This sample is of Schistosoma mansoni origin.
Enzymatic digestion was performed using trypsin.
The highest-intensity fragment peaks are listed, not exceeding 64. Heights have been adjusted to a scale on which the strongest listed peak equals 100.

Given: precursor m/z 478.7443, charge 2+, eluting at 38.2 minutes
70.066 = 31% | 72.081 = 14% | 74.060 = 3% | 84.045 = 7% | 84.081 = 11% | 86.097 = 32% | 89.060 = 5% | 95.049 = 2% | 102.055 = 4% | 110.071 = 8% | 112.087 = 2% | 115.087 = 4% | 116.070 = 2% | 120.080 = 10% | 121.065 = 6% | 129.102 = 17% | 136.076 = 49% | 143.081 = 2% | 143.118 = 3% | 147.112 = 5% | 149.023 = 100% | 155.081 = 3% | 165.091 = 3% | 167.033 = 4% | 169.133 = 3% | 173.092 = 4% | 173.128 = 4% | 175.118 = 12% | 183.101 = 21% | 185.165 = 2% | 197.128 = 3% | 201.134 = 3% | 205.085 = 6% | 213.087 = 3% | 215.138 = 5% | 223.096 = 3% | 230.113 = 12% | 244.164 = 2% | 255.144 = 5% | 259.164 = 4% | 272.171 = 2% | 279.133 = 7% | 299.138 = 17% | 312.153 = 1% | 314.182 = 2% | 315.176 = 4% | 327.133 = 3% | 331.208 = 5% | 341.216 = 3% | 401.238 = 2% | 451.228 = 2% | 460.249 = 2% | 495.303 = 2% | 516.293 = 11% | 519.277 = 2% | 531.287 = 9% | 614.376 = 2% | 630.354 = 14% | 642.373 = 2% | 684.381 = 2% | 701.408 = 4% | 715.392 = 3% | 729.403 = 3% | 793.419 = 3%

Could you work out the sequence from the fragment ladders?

Taking the precursor at m/z 478.7443 with its charge of 2+, we get a neutral mass of 955.474 Da.

From the C-terminus, the y series, with water plus one proton (19.018) as its origin:
y1 175.118: +156.100 = R
y? 331.208: +156.090 = possibly R, or G + V
y? 460.249: +129.041 = E
y? 531.287: +71.038 = A
y? 630.354: +99.067 = V
y? 793.419: +163.065 = Y
Gap from the last y ion to MH+: 163.06 = Y

The steps fix YYVAE{156.090}R, where a mass stands for residues that they leave open.

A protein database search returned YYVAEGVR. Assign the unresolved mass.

Gap 156.090 -> GV (156.090)
Its calculated mass is 955.476 Da, and the precursor gives 955.474.

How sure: 99%
Identified fragments: y1 (175.118) | y3 (331.208) | y4 (460.249) | y5 (531.287) | y6 (630.354) | y7 (793.419) | b2 (327.133) | y3-NH3 (314.182) | a2 (299.138) | imm. V (72.081) | imm. E-H2O (84.045) | imm. E (102.055) | imm. R-NH3 (112.087) | imm. Y (136.076)